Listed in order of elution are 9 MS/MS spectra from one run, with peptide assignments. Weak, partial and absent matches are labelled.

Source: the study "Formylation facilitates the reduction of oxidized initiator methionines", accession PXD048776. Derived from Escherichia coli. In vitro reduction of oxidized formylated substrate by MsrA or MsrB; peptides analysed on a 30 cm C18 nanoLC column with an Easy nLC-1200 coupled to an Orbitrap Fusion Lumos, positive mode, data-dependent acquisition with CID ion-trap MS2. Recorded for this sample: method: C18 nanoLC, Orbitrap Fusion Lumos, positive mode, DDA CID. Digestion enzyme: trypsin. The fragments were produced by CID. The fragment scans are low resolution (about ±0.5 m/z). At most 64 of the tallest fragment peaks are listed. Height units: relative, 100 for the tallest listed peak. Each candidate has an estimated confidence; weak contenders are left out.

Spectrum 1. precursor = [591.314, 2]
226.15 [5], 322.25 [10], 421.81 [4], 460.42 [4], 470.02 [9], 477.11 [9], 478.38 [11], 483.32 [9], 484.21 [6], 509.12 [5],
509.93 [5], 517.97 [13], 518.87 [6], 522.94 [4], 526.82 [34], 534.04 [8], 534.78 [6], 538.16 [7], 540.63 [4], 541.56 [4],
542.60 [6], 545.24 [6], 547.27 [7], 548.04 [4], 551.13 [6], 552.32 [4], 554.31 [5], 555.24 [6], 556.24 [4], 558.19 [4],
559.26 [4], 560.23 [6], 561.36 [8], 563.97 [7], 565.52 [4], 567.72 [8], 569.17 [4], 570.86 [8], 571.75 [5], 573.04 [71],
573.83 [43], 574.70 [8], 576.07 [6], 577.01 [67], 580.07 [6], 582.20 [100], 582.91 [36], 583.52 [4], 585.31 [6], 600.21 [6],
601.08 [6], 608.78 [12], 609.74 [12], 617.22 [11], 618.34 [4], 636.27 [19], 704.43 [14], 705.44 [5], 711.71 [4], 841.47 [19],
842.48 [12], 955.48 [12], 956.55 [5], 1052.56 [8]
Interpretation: KPNHSGSGQIR selected as M+1 (confidence 99%)
Modifications: none
Share of listed intensity explained: 36%
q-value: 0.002
Protein: Ribosomal RNA small subunit methyltransferase D (rsmD, P0ADX9)
Residues: 3-13
Organism: Escherichia coli
Ions assigned: 226.15 (b2), 322.25 (b3-H2O), 477.11 (b4), 478.38 (y9²⁺), 517.97 (y10-H2O²⁺), 526.82 (y10²⁺), 547.27 (b5-NH3), 582.20 (p-H2O²⁺), 617.22 (y6), 618.34 (y6 isotope), 704.43 (y7), 705.44 (y7 isotope), 841.47 (y8), 842.48 (y8 isotope), 955.48 (y9), 956.55 (y9 isotope), 1052.56 (y10)

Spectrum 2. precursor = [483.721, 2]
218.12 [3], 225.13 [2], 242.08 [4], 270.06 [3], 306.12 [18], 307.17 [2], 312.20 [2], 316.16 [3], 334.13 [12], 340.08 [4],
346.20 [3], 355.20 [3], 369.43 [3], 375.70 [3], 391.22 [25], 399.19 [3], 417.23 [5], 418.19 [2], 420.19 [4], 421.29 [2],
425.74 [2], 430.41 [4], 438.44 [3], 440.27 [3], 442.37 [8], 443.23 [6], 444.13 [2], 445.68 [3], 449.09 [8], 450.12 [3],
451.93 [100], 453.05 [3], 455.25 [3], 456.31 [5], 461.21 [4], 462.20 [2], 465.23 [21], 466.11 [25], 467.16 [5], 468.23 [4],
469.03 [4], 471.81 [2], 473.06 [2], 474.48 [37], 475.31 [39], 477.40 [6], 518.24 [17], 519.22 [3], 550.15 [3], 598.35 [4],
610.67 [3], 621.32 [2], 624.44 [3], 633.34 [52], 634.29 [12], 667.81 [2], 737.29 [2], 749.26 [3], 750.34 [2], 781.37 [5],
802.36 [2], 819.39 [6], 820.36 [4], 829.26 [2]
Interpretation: M[Oxidation]WDTAQAK (confidence 99%)
Modifications: oxidation on M1
Share of listed intensity explained: 36%
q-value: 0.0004
Protein: D-galactose/methyl-galactoside binding periplasmic protein MglB (mglB, P0AEE5)
Residues: 205-212
Organism: Escherichia coli
Ions assigned: 218.12 (y2), 306.12 (a2), 316.16 (b2-H2O), 334.13 (b2), 346.20 (y3), 417.23 (y4), 418.19 (y4 isotope), 449.09 (b3), 450.12 (b3 isotope), 474.48 (p-H2O²⁺), 518.24 (y5), 519.22 (y5 isotope), 550.15 (b4), 621.32 (b5), 633.34 (y6), 634.29 (y6 isotope), 749.26 (b6), 819.39 (y7), 820.36 (b7)

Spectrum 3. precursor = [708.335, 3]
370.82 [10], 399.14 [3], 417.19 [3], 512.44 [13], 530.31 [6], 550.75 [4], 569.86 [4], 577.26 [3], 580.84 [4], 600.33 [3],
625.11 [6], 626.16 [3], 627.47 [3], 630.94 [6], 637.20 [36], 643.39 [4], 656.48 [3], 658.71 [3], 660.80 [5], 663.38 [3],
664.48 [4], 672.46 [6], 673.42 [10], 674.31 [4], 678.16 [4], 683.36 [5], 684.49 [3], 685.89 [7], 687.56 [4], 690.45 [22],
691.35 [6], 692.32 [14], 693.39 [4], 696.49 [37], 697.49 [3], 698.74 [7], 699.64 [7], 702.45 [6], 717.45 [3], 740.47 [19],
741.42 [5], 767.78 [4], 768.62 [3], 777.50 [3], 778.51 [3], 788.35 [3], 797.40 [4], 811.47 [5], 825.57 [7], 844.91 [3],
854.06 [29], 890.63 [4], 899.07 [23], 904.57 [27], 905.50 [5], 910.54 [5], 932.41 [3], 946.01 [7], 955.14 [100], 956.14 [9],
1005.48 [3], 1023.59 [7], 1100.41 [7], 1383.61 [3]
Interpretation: unassigned

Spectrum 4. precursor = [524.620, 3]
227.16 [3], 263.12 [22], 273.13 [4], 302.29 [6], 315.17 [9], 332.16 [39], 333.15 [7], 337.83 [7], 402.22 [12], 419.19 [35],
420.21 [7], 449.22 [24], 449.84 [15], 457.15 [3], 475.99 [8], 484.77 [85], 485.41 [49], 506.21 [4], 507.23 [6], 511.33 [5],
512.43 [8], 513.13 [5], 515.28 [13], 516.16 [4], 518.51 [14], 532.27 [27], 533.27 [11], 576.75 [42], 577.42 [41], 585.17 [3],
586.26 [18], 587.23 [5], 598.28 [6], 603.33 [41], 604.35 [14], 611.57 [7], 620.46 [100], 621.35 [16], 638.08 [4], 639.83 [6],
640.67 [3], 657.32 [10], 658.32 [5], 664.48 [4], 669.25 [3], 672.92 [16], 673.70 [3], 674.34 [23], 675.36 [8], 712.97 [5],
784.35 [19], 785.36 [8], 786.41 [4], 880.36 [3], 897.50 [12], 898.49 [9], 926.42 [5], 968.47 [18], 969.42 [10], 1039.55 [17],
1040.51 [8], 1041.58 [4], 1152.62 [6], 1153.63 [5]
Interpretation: LLDNAAADLAAISGQK selected as M+1 (confidence 90%)
Modifications: none
Share of listed intensity explained: 76%
Ions assigned: 227.16 (b2), 302.29 (y6²⁺), 315.17 (y3-NH3), 332.16 (y3), 337.83 (y7²⁺), 402.22 (y4-NH3), 419.19 (y4), 420.21 (y4 isotope), 449.22 (b9²⁺), 484.77 (b10²⁺), 511.33 (b11-H2O²⁺), 515.28 (y5-NH3), 516.16 (y5-NH3 isotope), 518.51 (p-H2O³⁺), 532.27 (y5), 533.27 (y5 isotope), 576.75 (b12²⁺), 586.26 (y6-NH3), 587.23 (y6-NH3 isotope), 598.28 (b6), 603.33 (y6), 604.35 (y6 isotope), 620.46 (b13²⁺), 639.83 (b14-H2O²⁺), 657.32 (y7-NH3), 658.32 (y7-NH3 isotope), 669.25 (b7), 672.92 (y14²⁺), 674.34 (y7), 675.36 (y7 isotope), 712.97 (b15²⁺), 784.35 (b8), 785.36 (b8 isotope), 897.50 (b9), 898.49 (b9 isotope), 968.47 (b10), 969.42 (b10 isotope), 1039.55 (b11), 1040.51 (b11 isotope), 1152.62 (b12), 1153.63 (b12 isotope)

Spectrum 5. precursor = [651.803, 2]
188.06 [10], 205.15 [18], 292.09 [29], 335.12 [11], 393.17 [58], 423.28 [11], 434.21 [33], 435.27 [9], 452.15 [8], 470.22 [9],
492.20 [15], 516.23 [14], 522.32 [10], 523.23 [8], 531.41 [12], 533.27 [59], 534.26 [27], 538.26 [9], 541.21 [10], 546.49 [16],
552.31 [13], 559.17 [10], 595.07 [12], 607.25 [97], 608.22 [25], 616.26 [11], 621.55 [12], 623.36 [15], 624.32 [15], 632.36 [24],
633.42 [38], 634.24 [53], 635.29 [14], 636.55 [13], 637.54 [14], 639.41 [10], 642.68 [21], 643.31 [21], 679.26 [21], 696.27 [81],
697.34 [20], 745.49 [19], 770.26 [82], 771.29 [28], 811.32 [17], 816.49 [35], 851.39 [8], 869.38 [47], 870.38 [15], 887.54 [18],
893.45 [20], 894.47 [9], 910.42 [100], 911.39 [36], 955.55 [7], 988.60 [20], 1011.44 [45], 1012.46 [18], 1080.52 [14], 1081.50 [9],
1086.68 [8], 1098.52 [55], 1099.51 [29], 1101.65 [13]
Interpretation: NYGVVYDVTSW (confidence 99%)
Modifications: none
Share of listed intensity explained: 68%
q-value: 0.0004
Protein: Outer membrane porin C (ompC, Q8XE41)
Residues: 114-124
Organism: Escherichia coli
Ions assigned: 205.15 (y1), 292.09 (y2), 335.12 (b3), 393.17 (y3), 434.21 (b4), 435.27 (b4 isotope), 492.20 (y4), 516.23 (b5-NH3), 533.27 (b5), 534.26 (b5 isotope), 607.25 (y5), 608.22 (y5 isotope), 642.68 (p-H2O²⁺), 679.26 (b6-NH3), 696.27 (b6), 697.34 (b6 isotope), 770.26 (y6), 771.29 (y6 isotope), 811.32 (b7), 851.39 (y7-H2O), 869.38 (y7), 870.38 (y7 isotope), 893.45 (b8-NH3), 894.47 (b8-NH3 isotope), 910.42 (b8), 911.39 (b8 isotope), 1011.44 (b9), 1012.46 (b9 isotope), 1080.52 (b10-H2O), 1098.52 (b10), 1099.51 (b10 isotope)

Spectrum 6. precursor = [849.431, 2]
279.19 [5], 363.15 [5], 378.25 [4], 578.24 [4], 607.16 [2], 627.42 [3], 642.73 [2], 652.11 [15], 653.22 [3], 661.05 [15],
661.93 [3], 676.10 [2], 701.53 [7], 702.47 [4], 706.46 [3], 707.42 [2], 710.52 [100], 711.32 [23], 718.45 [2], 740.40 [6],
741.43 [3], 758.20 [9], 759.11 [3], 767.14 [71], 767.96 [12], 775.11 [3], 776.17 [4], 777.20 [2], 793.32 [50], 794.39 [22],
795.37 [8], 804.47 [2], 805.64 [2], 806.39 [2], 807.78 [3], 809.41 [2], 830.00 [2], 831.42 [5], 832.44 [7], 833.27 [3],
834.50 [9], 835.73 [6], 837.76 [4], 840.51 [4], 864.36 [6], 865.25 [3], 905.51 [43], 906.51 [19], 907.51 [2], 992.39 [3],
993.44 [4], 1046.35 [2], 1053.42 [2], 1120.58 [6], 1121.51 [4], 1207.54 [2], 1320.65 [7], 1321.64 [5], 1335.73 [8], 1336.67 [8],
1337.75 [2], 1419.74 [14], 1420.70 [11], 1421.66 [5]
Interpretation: QYAPM[Oxidation]SVAQQSLVLF (confidence 99%)
Modifications: oxidation on M5
Share of listed intensity explained: 40%
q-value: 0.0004
Protein: ATP synthase subunit alpha (atpA, P0ABB2)
Residues: 435-449
Organism: Escherichia coli
Ions assigned: 279.19 (y2), 363.15 (b3), 378.25 (y3), 578.24 (y5), 607.16 (b5), 706.46 (y6), 793.32 (b7), 794.39 (b7 isotope), 834.50 (y7), 840.51 (p-H2O²⁺), 864.36 (b8), 865.25 (b8 isotope), 905.51 (y8), 906.51 (y8 isotope), 992.39 (b9), 1120.58 (b10), 1121.51 (b10 isotope), 1207.54 (b11), 1320.65 (b12), 1321.64 (b12 isotope), 1335.73 (y12), 1336.67 (y12 isotope), 1419.74 (b13), 1420.70 (b13 isotope)

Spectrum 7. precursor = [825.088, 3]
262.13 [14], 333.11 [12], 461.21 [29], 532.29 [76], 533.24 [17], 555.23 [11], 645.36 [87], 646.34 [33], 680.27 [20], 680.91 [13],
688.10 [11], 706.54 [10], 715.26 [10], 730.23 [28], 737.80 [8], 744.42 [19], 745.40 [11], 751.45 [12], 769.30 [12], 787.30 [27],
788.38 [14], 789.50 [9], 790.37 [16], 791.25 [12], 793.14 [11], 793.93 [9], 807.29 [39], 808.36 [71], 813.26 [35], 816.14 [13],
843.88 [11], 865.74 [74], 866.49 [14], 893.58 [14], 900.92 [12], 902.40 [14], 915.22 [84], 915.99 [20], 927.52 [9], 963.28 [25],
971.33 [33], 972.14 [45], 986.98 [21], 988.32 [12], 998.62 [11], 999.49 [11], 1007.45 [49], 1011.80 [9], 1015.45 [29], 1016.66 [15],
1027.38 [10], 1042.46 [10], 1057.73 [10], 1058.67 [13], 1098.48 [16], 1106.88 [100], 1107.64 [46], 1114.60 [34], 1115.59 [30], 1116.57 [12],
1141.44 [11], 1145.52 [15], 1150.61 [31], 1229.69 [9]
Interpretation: KQC[Carbamidomethyl]QTLQVSVADAEQRGENALK (confidence 75%) / anything else (confidence 25%)
Ions assigned: 706.54 (b13-H2O²⁺), 715.26 (b13²⁺ or b19³⁺), 744.42 (y14²⁺), 787.30 (y7), 788.38 (y7 isotope), 843.88 (b15²⁺), 1015.45 (b18²⁺), 1098.48 (y10-NH3 or b20-H2O²⁺)

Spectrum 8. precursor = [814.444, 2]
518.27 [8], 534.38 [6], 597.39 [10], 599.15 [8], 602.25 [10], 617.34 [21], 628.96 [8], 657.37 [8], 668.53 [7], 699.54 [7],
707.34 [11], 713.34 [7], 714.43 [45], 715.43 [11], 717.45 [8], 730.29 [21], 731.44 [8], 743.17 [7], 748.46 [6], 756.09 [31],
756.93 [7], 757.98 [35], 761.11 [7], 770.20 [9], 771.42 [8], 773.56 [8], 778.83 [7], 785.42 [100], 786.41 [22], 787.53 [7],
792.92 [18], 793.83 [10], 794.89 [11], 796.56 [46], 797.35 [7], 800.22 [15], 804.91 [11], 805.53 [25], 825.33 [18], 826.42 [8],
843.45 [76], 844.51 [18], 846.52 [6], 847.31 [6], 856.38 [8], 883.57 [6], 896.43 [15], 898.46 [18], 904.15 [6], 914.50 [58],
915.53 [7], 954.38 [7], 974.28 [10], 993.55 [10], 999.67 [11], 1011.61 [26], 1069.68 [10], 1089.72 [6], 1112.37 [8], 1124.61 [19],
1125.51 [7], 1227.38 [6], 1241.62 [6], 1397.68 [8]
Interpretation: DTGTIEIIAPLSGEIV (confidence 90%)
Modifications: none
Share of listed intensity explained: 53%
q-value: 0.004
Protein: PTS system glucose-specific EIIA component (crr, P69783)
Residues: 17-32
Organism: Escherichia coli
Ions assigned: 617.34 (y6 or b6), 713.34 (b7-NH3), 714.43 (y7), 715.43 (y7 isotope), 730.29 (b7), 731.44 (b7 isotope), 785.42 (y8), 786.41 (y8 isotope), 805.53 (p-H2O²⁺), 843.45 (b8), 844.51 (b8 isotope), 896.43 (b9-H2O), 898.46 (y9), 914.50 (b9), 915.53 (b9 isotope), 993.55 (b10-H2O or y10-H2O), 1011.61 (y10), 1124.61 (b11), 1125.51 (b11 isotope), 1397.68 (b14)

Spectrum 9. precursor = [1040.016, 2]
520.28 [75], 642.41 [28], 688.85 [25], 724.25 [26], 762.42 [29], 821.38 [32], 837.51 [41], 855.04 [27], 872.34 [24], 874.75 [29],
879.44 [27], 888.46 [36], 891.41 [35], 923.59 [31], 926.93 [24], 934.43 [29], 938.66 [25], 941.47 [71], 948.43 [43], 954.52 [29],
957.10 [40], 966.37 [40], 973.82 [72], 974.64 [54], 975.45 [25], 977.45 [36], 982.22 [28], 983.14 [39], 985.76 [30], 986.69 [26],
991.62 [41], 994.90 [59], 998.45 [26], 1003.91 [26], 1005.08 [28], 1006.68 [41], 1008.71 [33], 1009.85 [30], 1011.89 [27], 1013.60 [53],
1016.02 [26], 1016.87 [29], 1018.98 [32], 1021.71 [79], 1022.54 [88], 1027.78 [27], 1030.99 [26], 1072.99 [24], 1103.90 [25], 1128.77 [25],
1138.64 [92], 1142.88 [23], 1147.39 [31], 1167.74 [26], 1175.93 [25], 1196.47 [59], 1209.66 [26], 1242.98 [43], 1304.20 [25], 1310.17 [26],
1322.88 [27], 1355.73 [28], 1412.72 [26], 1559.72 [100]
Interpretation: DQITALDLAGDELGFPGSLF (confidence 99%)
Modifications: none
Share of listed intensity explained: 28%
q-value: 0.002
Protein: Adenosine deaminase (add, Q8X661)
Residues: 161-180
Organism: Escherichia coli
Ions assigned: 520.28 (y5), 642.41 (b6), 724.25 (y7), 837.51 (y8), 923.59 (b9-H2O), 941.47 (b9), 966.37 (y9), 998.45 (b10), 1030.99 (p-H2O²⁺), 1138.64 (y11), 1209.66 (y12), 1322.88 (y13), 1355.73 (b13), 1412.72 (b14), 1559.72 (b15)